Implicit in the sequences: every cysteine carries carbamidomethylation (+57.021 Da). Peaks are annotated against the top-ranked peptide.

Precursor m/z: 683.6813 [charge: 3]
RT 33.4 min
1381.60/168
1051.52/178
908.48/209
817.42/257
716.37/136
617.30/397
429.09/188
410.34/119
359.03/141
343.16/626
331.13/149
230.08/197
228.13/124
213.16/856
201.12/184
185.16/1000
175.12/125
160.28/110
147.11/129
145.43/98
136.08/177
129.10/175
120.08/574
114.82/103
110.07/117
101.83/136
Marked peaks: 110.07 -> imm(H) | 120.08 -> imm(F) | 129.10 -> y1-H2O | 147.11 -> y1 | 185.16 -> a2 | 201.12 -> internal-IS | 213.16 -> b2 | 228.13 -> internal-LN | 230.08 -> internal-ND | 331.13 -> internal-SNE | 343.16 -> internal-LND | 617.30 -> y5 | 716.37 -> y6 | 817.42 -> y7 | 1051.52 -> y9
Proposed peptides:
1. IVLNDISNESFTVFEGHK, 90%
Modifications: none | Elemental formula: C92H141N23O30 | Error: +0.3 ppm | Share of listed intensity explained: 76% | Bond coverage: 6 of 17 | Protein: Histone-binding protein RBBP4-like N-terminal domain-containing protein (H312_00673, A0A059F478) | Location: 175-192 | Organism: Anncaliia algerae | Order not shown by the fragments: I1-V2, L3-E9, S10-F11, F14-H17

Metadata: This one is from Anncaliia algerae. The sample: material: purified polar tubes from germinated spores; extract: sequential extract: 2.5% SDS, then 2.5% SDS with 100 mM DTT. Proteolysis: trypsin. Setup: Q Exactive HF, HCD.